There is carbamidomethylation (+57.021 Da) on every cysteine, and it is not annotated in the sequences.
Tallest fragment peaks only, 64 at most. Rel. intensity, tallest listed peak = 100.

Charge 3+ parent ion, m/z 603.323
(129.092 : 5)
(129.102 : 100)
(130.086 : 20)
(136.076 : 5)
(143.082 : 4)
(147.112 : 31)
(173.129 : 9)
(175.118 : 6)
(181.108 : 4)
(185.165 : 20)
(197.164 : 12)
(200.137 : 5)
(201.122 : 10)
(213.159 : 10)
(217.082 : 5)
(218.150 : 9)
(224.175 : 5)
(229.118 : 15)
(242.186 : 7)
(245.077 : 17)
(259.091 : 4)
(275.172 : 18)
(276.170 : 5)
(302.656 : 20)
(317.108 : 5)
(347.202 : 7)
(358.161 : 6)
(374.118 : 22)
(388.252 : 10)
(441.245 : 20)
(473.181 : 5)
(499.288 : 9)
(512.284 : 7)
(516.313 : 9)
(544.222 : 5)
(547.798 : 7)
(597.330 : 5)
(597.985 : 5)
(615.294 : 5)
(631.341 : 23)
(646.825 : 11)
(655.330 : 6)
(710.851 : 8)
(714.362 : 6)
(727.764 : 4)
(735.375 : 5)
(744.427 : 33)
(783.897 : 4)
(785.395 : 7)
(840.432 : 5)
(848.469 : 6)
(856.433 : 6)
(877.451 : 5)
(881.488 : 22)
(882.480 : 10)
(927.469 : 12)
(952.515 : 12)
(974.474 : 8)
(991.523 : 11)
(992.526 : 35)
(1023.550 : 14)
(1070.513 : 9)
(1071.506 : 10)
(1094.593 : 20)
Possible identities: {"KLDEEVAAAHLDQLGAK": "99%"}
Elemental formula: C78H130N22O27; Explained intensity: 70%; Measured neutral mass: 1806.947 Da; Residues whose order the peaks leave open: D3-E5
Fragment ions:
(129.092 : 5) ?
(129.102 : 100) y1-H2O
(130.086 : 20) y1-NH3
(136.076 : 5) ?
(143.082 : 4) internal AA
(147.112 : 31) y1
(173.129 : 9) ?
(175.118 : 6) ?
(181.108 : 4) ?
(185.165 : 20) ?
(197.164 : 12) ?
(200.137 : 5) y2-H2O
(201.122 : 10) y2-NH3
(213.159 : 10) ?
(217.082 : 5) internal DE-CO
(218.150 : 9) y2
(224.175 : 5) b2-H2O
(229.118 : 15) internal LD
(242.186 : 7) b2
(245.077 : 17) internal DE
(259.091 : 4) internal EE
(275.172 : 18) y3
(276.170 : 5) ?
(302.656 : 20) ?
(317.108 : 5) ?
(347.202 : 7) ?
(358.161 : 6) internal LDE
(374.118 : 22) internal DEE
(388.252 : 10) y4
(441.245 : 20) y8 2+
(473.181 : 5) ?
(499.288 : 9) y5-NH3
(512.284 : 7) y10 2+
(516.313 : 9) y5
(544.222 : 5) ?
(547.798 : 7) y11 2+
(597.330 : 5) y12 2+
(597.985 : 5) ?
(615.294 : 5) b5
(631.341 : 23) y6
(646.825 : 11) b12 2+
(655.330 : 6) ?
(710.851 : 8) b13 2+
(714.362 : 6) b6
(727.764 : 4) ?
(735.375 : 5) ?
(744.427 : 33) y7
(783.897 : 4) y15 2+
(785.395 : 7) b7
(840.432 : 5) y16 2+
(848.469 : 6) ?
(856.433 : 6) b8
(877.451 : 5) ?
(881.488 : 22) y8
(882.480 : 10) ?
(927.469 : 12) b9
(952.515 : 12) y9
(974.474 : 8) ?
(991.523 : 11) ?
(992.526 : 35) ?
(1023.550 : 14) y10
(1070.513 : 9) ?
(1071.506 : 10) ?
(1094.593 : 20) y11

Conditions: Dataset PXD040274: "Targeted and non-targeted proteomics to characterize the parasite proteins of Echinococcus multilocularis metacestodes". The sample was prepared from Echinococcus multilocularis. The sample was digested using trypsin. The experiment used HCD for fragmentation.